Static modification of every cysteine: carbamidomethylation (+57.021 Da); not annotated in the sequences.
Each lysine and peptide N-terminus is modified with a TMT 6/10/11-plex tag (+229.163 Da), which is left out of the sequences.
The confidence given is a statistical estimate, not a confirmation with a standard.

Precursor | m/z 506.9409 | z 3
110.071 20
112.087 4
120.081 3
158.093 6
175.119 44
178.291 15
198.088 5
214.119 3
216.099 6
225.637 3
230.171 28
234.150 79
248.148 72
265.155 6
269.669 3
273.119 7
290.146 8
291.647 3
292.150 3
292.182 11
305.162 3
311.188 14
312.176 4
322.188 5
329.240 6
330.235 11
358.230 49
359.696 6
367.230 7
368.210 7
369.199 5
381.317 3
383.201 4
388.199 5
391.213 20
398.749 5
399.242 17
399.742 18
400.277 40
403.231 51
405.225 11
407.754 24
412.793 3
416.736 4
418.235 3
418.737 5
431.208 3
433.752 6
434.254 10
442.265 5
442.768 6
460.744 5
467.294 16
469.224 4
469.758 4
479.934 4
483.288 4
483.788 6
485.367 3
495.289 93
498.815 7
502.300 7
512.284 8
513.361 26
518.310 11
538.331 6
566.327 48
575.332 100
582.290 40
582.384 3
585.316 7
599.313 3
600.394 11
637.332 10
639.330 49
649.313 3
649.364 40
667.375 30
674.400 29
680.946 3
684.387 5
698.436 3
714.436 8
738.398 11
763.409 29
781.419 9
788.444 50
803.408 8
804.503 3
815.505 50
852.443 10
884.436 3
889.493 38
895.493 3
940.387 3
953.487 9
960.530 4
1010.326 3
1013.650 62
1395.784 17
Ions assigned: y(1) = 175.119 | y(2) = 322.188 | y(3) = 469.224 | y(5) = 639.330 | y(6) = 738.398 | y(7) = 852.443 | y(8) = 953.487 | b(1) = 358.230 | b(2) = 495.289 | b(2)++ = 248.148 | b(3) = 566.327 | b(4) = 667.375 | b(5) = 781.419 | b(5)++ = 391.213 | b(9)++ = 599.313 | y(1)-NH3 = 158.093 | y(2)-NH3 = 305.162 | y(3)-CH4SO = 405.225 | y(4)-CH4SO = 518.310 | y(5)-CH4SO = 575.332 | y(6)-CH4SO = 674.400 | y(7)-CH4SO = 788.444 | y(8)-CH4SO = 889.493 | y(9)-CH4SO = 960.530 | b(4)-H2O = 649.364 | b(5)-H2O = 763.409 | b(7)-NH3++ = 460.744 | a(1) = 330.235 | a(2) = 467.294 | a(3) = 538.331 | Imm-H = 110.071 | Imm-R-NH3 = 112.087 | Imm-F = 120.081 | whole tag = 230.171
Matches:
- QHATNVGIM[Oxidation]FR (0.99)
Modified residues: oxidation on M9; Precursor error: +2.2 ppm; Explained intensity: 54%; Bond coverage: 9 of 10; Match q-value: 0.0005; Stretches of unproven order: G7-I8

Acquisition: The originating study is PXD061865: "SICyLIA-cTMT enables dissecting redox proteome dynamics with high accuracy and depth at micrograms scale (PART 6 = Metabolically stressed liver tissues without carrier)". In terms of species, the sample is from Mus musculus. Conditions of this sample: strain: C57BL/6J background; material: liver; tmt channels: wild type and ob/ob mouse livers. The proteins were cleaved with trypsin. These spectra were measured on Orbitrap Fusion Lumos. Note that fragments of known charge are reported as if singly charged.